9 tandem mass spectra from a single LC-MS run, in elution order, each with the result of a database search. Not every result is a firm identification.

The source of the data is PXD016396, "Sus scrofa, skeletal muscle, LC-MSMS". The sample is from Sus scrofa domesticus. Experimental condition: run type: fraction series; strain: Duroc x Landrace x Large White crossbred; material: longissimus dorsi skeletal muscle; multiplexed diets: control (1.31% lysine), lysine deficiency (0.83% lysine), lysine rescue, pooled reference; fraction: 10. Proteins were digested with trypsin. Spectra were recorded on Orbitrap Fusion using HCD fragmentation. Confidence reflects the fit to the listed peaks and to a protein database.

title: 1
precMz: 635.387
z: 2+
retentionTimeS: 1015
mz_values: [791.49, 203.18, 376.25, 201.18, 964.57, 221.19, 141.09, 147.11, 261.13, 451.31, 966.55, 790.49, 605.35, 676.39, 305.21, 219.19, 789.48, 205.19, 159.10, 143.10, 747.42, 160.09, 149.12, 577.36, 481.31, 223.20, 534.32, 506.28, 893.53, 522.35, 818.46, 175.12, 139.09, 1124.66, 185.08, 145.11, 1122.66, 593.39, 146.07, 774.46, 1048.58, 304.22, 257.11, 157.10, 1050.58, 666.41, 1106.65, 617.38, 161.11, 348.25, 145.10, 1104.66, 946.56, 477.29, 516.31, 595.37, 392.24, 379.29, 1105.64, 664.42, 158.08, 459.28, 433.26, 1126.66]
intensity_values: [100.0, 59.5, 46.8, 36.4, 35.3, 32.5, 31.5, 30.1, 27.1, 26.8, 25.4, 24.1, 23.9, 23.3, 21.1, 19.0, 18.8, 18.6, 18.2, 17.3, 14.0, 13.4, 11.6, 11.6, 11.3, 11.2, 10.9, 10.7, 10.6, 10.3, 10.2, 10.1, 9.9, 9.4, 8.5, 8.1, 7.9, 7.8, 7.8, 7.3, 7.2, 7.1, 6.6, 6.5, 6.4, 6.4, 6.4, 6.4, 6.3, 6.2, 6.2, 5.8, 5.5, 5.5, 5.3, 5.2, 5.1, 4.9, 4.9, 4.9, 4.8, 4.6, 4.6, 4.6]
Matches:
1. (+304.21)-ATGAAAAK(+304.21) selected as M+1 | confident, 99%
Molecular formula: C41[13C]14H97N15[15N]2O16 | Matched intensity: 23% | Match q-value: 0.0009 | Neutral mass: 1268.759 Da (M+1 peak)
Fragment assignments: 348.25 a1, 376.25 b1, 451.31 y1, 459.28 b2-H2O, 477.29 b2, 516.31 b3-H2O, 522.35 y2, 534.32 b3, 577.36 a4, 593.39 y3, 605.35 b4, 664.42 y4, 676.39 b5, 747.42 b6, 818.46 b7, 893.53 y7

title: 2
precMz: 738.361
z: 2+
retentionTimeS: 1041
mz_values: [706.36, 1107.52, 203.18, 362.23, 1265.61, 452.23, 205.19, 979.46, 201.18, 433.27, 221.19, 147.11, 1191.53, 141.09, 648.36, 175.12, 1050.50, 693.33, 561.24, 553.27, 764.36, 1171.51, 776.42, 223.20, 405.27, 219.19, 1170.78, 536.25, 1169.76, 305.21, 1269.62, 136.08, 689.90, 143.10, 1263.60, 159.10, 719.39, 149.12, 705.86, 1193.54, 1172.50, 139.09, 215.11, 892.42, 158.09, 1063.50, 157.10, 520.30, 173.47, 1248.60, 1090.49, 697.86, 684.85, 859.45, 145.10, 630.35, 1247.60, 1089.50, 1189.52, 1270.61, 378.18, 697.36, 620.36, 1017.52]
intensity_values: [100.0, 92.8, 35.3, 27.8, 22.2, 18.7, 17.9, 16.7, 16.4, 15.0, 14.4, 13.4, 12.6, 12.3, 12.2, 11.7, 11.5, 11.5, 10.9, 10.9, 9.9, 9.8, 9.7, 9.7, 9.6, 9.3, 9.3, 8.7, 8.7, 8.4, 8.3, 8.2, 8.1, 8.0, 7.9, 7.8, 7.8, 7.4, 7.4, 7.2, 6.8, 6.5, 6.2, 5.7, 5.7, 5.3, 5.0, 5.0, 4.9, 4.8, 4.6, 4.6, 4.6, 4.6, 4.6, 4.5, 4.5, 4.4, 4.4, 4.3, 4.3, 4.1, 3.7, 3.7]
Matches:
1. (+304.21)-GASQAGM(+15.99)TGYGR | confident, 99%
Molecular formula: C53[13C]7H98N19[15N]O21S | Matched intensity: 43% | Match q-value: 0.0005 | From protein: Transgelin (TAGLN, A0A8D0K2G7) | Neutral mass: 1474.707 Da
Fragment assignments: 136.08 immonium Y, 158.09 y1-NH3, 175.12 y1, 215.11 y2-NH3, 305.21 intact tag, 362.23 b1, 378.18 y3-NH3, 405.27 a2, 433.27 b2, 452.23 y4, 520.30 b3, 536.25 y5-NH3, 553.27 y5, 620.36 a4, 630.35 b4-H2O, 648.36 b4, 693.33 y7-CH4SO, 706.36 precursor-CH4SO²⁺, 719.39 b5, 764.36 y8-CH4SO, 776.42 b6, 859.45 b7-CH4SO, 892.42 y9-CH4SO, 979.46 y10-CH4SO, 1017.52 b9-CH4SO, 1063.50 b9-H2O

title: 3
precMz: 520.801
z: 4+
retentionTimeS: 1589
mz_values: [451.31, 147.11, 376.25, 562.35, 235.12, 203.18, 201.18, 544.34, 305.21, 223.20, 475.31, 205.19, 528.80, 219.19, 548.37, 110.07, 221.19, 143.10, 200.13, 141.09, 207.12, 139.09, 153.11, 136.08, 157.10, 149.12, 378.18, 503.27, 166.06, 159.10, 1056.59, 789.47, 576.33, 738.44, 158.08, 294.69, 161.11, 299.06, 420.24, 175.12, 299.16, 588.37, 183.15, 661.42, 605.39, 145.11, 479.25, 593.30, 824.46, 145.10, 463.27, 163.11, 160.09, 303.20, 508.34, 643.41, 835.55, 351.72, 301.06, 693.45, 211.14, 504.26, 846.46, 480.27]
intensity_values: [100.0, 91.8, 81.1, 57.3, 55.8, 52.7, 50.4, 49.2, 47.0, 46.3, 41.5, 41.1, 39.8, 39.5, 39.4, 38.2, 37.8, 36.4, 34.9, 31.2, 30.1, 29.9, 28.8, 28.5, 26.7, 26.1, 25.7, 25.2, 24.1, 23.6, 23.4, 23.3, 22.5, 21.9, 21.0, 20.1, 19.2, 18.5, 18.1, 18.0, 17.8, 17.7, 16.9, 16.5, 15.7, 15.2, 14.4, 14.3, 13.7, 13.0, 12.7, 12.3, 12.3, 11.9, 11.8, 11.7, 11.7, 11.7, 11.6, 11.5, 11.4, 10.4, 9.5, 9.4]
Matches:
1. (+304.21)-AVSVQPHPLEEHK(+304.21) selected as M+1 | confident, 99%
Molecular formula: C79[13C]14H151N25[15N]2O26 | Matched intensity: 30% | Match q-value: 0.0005 | Neutral mass: 2079.175 Da (M+1 peak)
Fragment assignments: 110.07 immonium H, 294.69 y2²⁺, 376.25 b1, 451.31 y1, 475.31 b2, 480.27 y5²⁺, 528.80 y6²⁺, 544.34 b3-H2O, 562.35 b3, 588.37 y2, 643.41 b4-H2O, 661.42 b4, 789.47 b5, 846.46 y4, 1056.59 y6

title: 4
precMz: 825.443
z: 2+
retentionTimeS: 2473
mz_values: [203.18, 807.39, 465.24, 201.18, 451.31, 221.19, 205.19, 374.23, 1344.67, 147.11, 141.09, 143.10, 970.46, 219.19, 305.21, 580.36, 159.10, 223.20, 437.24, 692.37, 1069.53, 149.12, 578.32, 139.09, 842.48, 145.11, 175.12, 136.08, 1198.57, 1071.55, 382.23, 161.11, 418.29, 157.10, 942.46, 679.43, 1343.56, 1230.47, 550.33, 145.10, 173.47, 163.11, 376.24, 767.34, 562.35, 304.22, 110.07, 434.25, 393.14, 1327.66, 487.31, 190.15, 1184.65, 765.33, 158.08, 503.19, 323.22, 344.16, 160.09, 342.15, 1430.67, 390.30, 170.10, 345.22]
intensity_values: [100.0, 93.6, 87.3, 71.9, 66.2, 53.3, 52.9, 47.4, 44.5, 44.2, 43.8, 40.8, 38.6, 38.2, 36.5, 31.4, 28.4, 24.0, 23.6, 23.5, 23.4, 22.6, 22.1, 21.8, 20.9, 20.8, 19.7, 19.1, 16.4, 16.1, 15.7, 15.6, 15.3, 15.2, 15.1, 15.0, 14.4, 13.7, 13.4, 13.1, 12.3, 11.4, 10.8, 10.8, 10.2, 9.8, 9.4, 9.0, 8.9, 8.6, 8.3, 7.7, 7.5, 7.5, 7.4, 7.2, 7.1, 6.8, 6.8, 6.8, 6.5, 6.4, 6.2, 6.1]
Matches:
1. (+304.21)-C(+57.02)INDYVEK(+304.21) selected as M+1 | confident, 99%
Molecular formula: C58[13C]14H117N17[15N]2O22S | Matched intensity: 36% | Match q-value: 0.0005 | Neutral mass: 1648.871 Da (M+1 peak)
Fragment assignments: 136.08 immonium Y, 393.14 internal NDY, 437.24 a1, 451.31 y1, 465.24 b1, 550.33 a2, 562.35 y2-H2O, 578.32 b2, 580.36 y2, 679.43 y3, 692.37 b3, 807.39 b4, 842.48 y4, 942.46 a5, 970.46 b5, 1069.53 b6, 1071.55 y6, 1184.65 y7, 1198.57 b7

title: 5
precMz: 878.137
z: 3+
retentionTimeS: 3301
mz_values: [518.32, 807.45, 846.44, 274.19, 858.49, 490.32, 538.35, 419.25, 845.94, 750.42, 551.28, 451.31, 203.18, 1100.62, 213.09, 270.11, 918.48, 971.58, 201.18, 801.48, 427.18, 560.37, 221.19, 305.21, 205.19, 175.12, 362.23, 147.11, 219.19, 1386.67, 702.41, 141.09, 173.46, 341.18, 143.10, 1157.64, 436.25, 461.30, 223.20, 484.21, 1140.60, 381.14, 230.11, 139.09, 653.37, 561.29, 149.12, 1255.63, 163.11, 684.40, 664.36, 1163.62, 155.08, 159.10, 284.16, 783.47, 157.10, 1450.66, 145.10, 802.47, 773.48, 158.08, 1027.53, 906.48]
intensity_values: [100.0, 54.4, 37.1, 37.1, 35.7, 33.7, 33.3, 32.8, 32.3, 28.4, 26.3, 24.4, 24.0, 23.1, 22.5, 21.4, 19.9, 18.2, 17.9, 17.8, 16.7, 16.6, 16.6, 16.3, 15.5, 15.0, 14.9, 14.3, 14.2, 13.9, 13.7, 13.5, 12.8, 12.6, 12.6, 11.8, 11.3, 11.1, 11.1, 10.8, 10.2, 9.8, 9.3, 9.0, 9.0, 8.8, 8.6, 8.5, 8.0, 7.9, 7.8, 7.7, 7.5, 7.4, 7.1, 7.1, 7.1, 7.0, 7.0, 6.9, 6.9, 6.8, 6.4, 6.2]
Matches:
1. (+304.21)-GGVPSVGLEGPDVDLQGPDSK(+304.21) selected as M+1 | confident, 99%
Molecular formula: C100[13C]14H187N29[15N]2O39 | Matched intensity: 51% | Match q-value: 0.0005 | Neutral mass: 2631.389 Da (M+1 peak)
Fragment assignments: 155.08 internal GP, 157.10 internal GV, 213.09 internal PD, 270.11 internal GPD, 284.16 internal VPS, 362.23 b1, 419.25 b2, 451.31 y1, 490.32 a3, 518.32 b3, 538.35 y2, 653.37 y3, 684.40 b5-H2O, 702.41 b5, 750.42 y4, 773.48 a6, 783.47 b6-H2O, 801.48 b6, 807.45 y5, 858.49 b7, 918.48 y6-NH3, 971.58 b8, 1100.62 b9, 1157.64 b10, 1163.62 y8

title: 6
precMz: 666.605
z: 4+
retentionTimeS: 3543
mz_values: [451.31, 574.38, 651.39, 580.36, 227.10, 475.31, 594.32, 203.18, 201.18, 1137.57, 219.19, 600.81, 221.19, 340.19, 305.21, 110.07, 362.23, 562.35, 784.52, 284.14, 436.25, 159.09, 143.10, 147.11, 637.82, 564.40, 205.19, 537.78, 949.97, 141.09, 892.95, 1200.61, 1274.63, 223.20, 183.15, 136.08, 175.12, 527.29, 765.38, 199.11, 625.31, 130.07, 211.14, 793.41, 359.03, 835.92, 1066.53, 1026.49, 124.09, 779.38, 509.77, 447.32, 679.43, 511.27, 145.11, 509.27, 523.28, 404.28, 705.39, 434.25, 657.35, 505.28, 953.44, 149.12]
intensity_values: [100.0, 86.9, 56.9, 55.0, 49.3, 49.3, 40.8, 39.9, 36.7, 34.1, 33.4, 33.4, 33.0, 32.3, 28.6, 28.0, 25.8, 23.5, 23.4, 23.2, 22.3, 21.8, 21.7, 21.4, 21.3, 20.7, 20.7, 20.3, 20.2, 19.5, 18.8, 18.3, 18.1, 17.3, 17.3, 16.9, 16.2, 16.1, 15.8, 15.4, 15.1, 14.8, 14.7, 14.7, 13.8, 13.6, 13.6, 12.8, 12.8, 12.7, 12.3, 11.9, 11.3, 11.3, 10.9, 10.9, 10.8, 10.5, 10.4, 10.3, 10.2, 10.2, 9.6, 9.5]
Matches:
1. (+304.21)-MSAAQC(+57.02)LAHPWLNNLAEK(+304.21) selected as M+1 | confident, 99%
Molecular formula: C103[13C]14H188N32[15N]2O32S2 | Matched intensity: 37% | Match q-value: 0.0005 | Neutral mass: 2662.391 Da (M+1 peak)
Fragment assignments: 110.07 immonium H, 159.09 immonium W, 436.25 b1, 451.31 y1, 505.28 b2-H2O, 511.27 internal PWLN, 523.28 b2, 562.35 y2-H2O, 580.36 y2, 594.32 b3, 637.82 b9²⁺, 651.39 y3, 779.38 b11²⁺, 793.41 b5, 835.92 b12²⁺, 892.95 b13²⁺, 949.97 b14²⁺, 953.44 b6, 1066.53 b7, 1137.57 b8, 1274.63 b9

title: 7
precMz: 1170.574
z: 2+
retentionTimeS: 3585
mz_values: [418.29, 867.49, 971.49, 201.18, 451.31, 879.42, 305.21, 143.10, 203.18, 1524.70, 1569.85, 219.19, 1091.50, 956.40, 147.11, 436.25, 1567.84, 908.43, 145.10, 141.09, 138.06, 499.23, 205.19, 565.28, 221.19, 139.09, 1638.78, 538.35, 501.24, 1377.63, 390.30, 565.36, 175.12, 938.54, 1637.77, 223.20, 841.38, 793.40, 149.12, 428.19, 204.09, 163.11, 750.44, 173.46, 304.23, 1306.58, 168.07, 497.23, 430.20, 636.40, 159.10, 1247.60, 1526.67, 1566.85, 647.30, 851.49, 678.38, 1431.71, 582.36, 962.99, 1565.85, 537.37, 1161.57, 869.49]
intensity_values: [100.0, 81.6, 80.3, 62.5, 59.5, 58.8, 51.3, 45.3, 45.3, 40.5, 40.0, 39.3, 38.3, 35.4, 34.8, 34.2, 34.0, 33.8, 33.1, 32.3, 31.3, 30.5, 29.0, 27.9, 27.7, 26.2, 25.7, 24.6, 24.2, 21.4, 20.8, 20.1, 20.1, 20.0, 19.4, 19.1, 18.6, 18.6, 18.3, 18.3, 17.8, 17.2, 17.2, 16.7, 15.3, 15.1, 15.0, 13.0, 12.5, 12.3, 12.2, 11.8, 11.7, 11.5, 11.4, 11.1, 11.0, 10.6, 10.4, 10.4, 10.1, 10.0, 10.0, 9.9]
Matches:
1. (+304.21)-MEIEDM(+15.99)ASNMETVSK(+304.21) selected as M+1 | doubtful, 30%
2. (+304.21)-MEIEDMASNM(+15.99)ETVSK(+304.21) selected as M+1 | doubtful, 5%
Neutral mass: 2339.133 Da (M+1 peak)
Fragment assignments, taking the likeliest candidate: 436.25 b1, 451.31 y1, 538.35 y2, 678.38 b3, 867.49 y5, 879.42 y13-NH3²⁺, 1161.57 precursor-NH3²⁺

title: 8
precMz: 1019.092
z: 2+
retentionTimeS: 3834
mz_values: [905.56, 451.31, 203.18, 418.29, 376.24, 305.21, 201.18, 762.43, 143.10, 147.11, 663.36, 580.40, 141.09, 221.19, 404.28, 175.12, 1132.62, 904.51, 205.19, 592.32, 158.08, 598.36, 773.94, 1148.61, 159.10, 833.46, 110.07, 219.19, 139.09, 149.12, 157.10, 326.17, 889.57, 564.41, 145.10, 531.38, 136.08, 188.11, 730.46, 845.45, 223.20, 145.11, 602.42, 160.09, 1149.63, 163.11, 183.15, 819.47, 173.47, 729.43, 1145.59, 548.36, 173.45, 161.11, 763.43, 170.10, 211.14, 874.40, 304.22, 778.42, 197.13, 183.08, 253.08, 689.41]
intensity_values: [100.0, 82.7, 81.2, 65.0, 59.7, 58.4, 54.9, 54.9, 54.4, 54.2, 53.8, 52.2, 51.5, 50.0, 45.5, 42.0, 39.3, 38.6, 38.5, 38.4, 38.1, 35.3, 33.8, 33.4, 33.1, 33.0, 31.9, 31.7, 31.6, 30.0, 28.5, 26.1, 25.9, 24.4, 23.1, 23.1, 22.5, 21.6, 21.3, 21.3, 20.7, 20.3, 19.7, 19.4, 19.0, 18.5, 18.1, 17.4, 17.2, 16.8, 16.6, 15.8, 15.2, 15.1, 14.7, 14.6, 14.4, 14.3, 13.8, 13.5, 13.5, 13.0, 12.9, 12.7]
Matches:
1. (+304.21)-ASEAVAALDP(+15.99)LDLK(+304.21) | tentative, 45%
Neutral mass: 2036.169 Da
Fragment assignments: 376.24 b1, 451.31 y1, 564.41 y2, 592.32 b3, 663.36 b4, 762.43 b5, 833.46 b6, 904.51 b7, 905.56 y5, 1132.62 b9

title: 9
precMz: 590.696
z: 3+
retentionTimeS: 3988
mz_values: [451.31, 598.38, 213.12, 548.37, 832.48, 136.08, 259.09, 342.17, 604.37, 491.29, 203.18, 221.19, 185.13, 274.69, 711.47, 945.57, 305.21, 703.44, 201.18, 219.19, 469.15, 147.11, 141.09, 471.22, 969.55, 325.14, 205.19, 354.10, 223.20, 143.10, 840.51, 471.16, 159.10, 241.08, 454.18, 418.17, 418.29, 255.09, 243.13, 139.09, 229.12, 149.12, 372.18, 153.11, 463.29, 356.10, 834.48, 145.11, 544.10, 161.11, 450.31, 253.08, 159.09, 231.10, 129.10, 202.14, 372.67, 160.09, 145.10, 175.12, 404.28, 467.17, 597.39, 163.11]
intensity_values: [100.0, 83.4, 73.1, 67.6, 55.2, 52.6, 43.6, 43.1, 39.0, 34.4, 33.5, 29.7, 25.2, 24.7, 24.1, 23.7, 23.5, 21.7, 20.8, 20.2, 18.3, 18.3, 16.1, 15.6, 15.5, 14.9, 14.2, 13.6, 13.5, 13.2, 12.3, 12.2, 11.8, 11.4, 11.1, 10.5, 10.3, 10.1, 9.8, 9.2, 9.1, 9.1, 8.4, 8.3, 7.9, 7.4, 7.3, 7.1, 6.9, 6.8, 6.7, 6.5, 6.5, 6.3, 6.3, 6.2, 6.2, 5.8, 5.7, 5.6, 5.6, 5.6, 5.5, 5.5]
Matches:
1. (+304.21)-WIVELYLPK(+304.21) selected as M+1 | confident, 99%
Molecular formula: C73[13C]14H137N17[15N]2O19 | Matched intensity: 34% | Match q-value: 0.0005 | Neutral mass: 1769.066 Da (M+1 peak)
Fragment assignments: 136.08 immonium Y, 159.09 immonium W, 274.69 y2²⁺, 451.31 y1, 463.29 a1, 491.29 b1, 548.37 y2, 604.37 b2, 703.44 b3, 832.48 b4, 945.57 b5